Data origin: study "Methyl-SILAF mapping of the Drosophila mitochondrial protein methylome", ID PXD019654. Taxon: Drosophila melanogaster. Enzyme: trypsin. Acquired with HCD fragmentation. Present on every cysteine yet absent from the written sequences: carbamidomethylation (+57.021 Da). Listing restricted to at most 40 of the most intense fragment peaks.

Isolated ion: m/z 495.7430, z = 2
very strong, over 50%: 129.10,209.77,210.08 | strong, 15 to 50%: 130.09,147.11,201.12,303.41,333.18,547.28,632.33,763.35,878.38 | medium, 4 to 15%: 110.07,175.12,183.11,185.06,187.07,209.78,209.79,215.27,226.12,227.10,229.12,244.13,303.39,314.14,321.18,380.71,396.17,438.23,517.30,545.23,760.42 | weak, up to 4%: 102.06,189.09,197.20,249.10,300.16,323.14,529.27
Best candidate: DDKDAIGEK (0.99)
Elemental formula: C40H67N11O18
Monoisotopic mass: 989.4666 Da
Precursor neutral mass: 989.471 Da
Assignments: 102.06 -> imm E, 129.10 -> y1-H2O, 130.09 -> y1-NH3, 147.11 -> y1, 333.18 -> y3, 380.71 -> y7^2+, 438.23 -> y8^2+, 517.30 -> y5, 545.23 -> b5, 632.33 -> y6, 760.42 -> y7